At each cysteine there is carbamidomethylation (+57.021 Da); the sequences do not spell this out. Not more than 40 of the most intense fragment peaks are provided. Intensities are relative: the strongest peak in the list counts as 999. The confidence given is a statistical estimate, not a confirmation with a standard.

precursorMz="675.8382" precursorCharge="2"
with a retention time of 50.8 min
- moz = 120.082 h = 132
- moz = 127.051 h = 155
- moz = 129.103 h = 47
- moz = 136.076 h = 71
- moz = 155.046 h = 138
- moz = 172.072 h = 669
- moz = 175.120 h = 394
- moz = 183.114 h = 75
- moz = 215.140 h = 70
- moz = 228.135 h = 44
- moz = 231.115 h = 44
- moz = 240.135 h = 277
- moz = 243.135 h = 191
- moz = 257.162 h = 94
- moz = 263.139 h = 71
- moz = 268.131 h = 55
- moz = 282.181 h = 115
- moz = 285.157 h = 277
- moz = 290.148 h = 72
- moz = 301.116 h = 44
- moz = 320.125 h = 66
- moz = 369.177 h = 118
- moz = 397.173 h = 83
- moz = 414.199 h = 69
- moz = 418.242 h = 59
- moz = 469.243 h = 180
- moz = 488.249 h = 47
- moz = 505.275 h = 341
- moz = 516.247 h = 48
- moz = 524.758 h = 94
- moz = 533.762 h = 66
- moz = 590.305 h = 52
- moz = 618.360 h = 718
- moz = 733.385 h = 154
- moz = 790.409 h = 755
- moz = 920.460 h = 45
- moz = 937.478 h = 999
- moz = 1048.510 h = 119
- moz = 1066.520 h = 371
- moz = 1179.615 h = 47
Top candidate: GNLEFGDISKDR
Estimated confidence: firm, 99%
Other possibilities: none close
PTMs: none | Elemental formula: C57H91N17O21 | Error: +3.2 ppm | Matched intensity: 86% | From protein: Podocan (PODN, Q7Z5L7) | Protein positions: 581-592 | Organism: Homo sapiens | Precursor neutral mass: 1349.662 Da | Residues the ladder does not order: G1-N2
Annotation: {"937.478": "y8", "790.409": "y7", "618.360": "y5", "172.072": "b2", "175.120": "y1", "1066.520": "y9", "505.275": "y4", "285.157": "b3", "243.135": "internal LE", "469.243": "y8^2", "733.385": "y6", "155.046": "b2-NH3", "120.082": "F immonium", "1048.510": "y9-H2O", "524.758": "y9-H2O^2", "257.162": "a3", "397.173": "b4-NH3", "290.148": "y2", "215.140": "internal LE-CO", "414.199": "b4", "320.125": "internal FGD", "533.762": "y9^2", "418.242": "y3", "268.131": "b3-NH3", "590.305": "y10^2", "488.249": "y4-NH3", "1179.615": "y10", "920.460": "y8-NH3", "228.135": "internal NL"}

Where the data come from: Sample: Homo sapiens. The peptide ions were fragmented by HCD.